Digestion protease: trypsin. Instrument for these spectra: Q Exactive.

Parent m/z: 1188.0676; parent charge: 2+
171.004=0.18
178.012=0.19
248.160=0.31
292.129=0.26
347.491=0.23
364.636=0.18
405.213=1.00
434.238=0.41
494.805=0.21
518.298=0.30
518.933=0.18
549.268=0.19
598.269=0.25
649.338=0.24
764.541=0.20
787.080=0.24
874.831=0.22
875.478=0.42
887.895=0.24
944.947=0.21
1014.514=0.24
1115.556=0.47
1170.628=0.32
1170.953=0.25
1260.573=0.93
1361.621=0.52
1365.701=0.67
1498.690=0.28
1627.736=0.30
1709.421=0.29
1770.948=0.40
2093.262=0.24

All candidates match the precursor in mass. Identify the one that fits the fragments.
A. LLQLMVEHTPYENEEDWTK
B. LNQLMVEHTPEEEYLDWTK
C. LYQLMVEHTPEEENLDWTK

Option C: LYQLMVEHTPEEENLDWTK. Tally of matched b and y ions: 3 for A, 3 for B and 12 for C.

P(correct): 99%
Assigned peaks:
248.16 → y(2)
434.24 → y(3)
549.27 → y(4)
1260.57 → y(10)
1361.62 → y(11)
1498.69 → y(12)
1627.74 → y(13)
405.21 → b(3)
518.30 → b(4)
649.34 → b(5)
1014.51 → b(8)
1115.56 → b(9)
292.13 → int YQ